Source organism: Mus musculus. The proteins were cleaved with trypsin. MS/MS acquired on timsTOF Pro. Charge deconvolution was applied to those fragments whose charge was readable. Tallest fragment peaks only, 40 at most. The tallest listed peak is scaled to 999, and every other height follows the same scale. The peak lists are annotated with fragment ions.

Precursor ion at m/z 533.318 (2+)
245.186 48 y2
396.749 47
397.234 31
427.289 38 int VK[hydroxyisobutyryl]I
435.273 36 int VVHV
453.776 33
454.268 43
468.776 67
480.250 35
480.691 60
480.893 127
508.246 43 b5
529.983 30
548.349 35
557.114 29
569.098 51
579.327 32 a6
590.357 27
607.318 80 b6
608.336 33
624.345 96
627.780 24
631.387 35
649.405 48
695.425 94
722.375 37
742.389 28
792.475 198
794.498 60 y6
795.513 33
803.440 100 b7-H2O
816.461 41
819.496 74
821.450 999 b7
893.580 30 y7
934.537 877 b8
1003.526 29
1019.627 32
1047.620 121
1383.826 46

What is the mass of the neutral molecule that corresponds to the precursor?
Neutral mass: 1064.621 Da; formula: (m/z − 1.00728) × 2.

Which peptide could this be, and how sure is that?
GDVVHVK[hydroxyisobutyryl]IL, probability 0.90

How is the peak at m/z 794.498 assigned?
m/z: 794.498 | Ion: y6 | Description: the last 6 residues (VHVKIL), charge 1+

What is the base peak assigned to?
That's b7 at m/z 821.450, in other words the first 7 residues (GDVVHVK), charge 1+.

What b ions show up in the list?
b5, b6, b7 and b8.